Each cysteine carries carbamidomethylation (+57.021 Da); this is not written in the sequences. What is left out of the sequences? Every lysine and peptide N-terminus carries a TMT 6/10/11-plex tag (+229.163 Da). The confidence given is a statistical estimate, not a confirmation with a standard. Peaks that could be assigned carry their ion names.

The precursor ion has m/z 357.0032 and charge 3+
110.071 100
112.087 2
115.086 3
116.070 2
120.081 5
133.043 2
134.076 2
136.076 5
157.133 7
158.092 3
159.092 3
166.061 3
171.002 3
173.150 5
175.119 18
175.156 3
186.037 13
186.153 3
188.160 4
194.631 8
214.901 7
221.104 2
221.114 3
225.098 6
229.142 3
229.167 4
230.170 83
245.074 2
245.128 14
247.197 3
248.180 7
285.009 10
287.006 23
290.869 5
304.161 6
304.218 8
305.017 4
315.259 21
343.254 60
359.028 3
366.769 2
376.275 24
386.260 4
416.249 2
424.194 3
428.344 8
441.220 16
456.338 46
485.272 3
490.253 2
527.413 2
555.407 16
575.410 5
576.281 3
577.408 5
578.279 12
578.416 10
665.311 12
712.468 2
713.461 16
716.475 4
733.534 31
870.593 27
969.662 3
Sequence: unknown

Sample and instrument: The specimen is from Homo sapiens. Recorded for this sample: material: esophageal biopsy; multiplexed: Barrett's esophagus, paired adjacent normal and non-Barrett's control biopsies. The protease used was trypsin. Instrument | Q Exactive HF-X. These are deconvoluted peaks, so an ion of higher charge, the precursor included, can appear at its 1+ m/z.